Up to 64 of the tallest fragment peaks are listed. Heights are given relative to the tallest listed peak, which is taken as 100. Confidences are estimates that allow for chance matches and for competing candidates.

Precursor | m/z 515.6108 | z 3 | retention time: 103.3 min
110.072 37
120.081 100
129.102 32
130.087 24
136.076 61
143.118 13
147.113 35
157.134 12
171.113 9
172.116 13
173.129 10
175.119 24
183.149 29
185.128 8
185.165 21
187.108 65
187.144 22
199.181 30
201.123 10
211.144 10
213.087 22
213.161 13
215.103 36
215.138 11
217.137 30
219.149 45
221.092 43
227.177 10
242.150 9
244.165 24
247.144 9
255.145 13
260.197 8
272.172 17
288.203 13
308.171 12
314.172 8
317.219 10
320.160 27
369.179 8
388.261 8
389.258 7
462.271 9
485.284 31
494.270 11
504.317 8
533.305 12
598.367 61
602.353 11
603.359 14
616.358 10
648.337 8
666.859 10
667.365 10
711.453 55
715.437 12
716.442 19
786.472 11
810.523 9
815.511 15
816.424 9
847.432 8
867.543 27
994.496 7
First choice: VFPDVHATM[Oxidation]ITGIK, 0.90
Mods: oxidation on M9
Elemental formula: C70H113N17O20S
Theoretical neutral mass: 1543.8069 Da
Precursor mass error: +2.4 ppm
Bonds covered: 5 of 13
Protein: Actin-interacting protein 1 (unc-78, Q11176)
Species: Caenorhabditis elegans
Precursor neutral mass: 1543.811 Da
Ion assignments:
ion	m/z
Imm-H	110.072
Imm-F	120.081
y1-H2O	129.102
y1-NH3	130.087
y1	147.113
y4-NH3++	201.123
a2	219.149
b2	247.144
y2	260.197
internal VHA	308.171
y3	317.219
y9-CH4SO++	462.271
y9++	494.270
y7-CH4SO	715.437
y8-CH4SO	786.472

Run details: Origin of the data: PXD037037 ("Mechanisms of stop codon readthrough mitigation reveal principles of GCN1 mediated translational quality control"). The study's record names Caenorhabditis elegans and Homo sapiens. The enzyme used for digestion was trypsin. Recorded with HCD fragmentation (instrument: Q Exactive HF).